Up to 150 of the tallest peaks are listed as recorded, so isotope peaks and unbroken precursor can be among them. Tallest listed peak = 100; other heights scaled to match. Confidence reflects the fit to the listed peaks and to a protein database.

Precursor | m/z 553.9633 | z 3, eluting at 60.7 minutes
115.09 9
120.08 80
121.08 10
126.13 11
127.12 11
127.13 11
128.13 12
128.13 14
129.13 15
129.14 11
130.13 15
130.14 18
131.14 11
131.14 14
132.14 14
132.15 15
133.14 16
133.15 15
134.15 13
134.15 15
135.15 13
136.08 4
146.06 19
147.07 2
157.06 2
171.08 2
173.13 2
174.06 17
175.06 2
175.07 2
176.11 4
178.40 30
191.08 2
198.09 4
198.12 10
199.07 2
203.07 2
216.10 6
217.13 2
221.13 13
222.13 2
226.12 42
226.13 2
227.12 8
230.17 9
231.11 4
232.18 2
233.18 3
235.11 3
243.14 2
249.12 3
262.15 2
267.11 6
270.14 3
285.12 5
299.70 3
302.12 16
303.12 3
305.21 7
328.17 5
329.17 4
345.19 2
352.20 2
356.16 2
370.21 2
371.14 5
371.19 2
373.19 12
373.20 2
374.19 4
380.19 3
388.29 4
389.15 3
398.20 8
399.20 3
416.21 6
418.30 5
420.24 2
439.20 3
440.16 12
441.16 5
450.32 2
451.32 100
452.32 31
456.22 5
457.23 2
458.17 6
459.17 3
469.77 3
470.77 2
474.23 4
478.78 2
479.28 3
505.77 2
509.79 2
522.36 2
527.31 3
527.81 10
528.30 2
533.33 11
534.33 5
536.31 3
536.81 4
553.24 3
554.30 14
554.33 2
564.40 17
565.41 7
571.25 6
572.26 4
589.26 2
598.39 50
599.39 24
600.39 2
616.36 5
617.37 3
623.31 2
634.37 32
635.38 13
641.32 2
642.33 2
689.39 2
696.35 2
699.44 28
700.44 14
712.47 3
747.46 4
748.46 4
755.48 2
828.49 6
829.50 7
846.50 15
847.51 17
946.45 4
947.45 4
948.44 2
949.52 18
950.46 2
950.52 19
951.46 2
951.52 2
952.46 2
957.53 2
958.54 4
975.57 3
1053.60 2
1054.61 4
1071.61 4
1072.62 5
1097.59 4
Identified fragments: {"451.32": "y1 +K(+304.21)", "598.39": "y2 +F", "299.70": "y2^2", "699.44": "y3 +T", "846.50": "y4 +F", "1071.61": "y6 +PQ", "536.31": "y6^2", "174.06": "b1 +(+42.01)-M", "302.12": "b2 +Q", "389.15": "b3 +S", "589.26": "b5 +SL", "828.49": "y4-18", "957.53": "y5-17", "478.78": "y5-18^2", "1053.60": "y6-18", "527.31": "y6-18^2", "371.14": "b3-18", "458.17": "b4-18", "571.25": "b5-18", "146.06": "a1", "157.06": "internal SS-18", "175.07": "internal SS", "198.09": "internal QS-18", "198.12": "internal PQ-28", "216.10": "internal QS", "221.13": "internal FT-28", "226.12": "internal PQ", "231.11": "internal FT-18", "249.12": "internal FT", "373.19": "internal PQF", "416.21": "internal QSSL", "474.23": "internal PQFT", "120.08": "imm. F", "305.21": "intact tag", "126.13": "tag reporter", "127.12": "tag reporter", "127.13": "tag reporter", "128.13": "tag reporter", "128.13": "tag reporter", "129.13": "tag reporter", "129.14": "tag reporter", "130.13": "tag reporter", "130.14": "tag reporter", "131.14": "tag reporter", "131.14": "tag reporter", "132.14": "tag reporter", "132.15": "tag reporter", "133.14": "tag reporter", "133.15": "tag reporter", "134.15": "tag reporter", "134.15": "tag reporter", "135.15": "tag reporter", "121.08": "imm. F+i", "147.07": "a1+i", "175.06": "b1+i", "222.13": "internal FT-28+i", "227.12": "internal PQ+i", "303.12": "b2+i", "374.19": "internal PQF+i", "452.32": "y1+i", "459.17": "b4-18+i", "572.26": "b5-18+i", "599.39": "y2+i", "600.39": "y2+2i", "700.44": "y3+i", "1072.62": "y6+i"}
Proposed peptides:
1. (+42.01)-MQSSLPQFTFK(+304.21)	0.99
Modified residues: acetylation on the N-terminus and a TMTpro tag on K11 | Elemental formula: C70[13C]7H119N15[15N]2O21S | Matched intensity: 66% | Bonds covered: 8 of 10 | Precursor neutral mass: 1658.868 Da | Stretches of unproven order: S4-L5, P6-Q7

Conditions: Species: Saccharomyces cerevisiae. The sample: strain: W303; material: cells; genotype: wild type; medium: YEPD (yeast extract, peptone, glucose); method: TMT isobaric labelling. The digest was prepared with trypsin. Precursors were fragmented using HCD.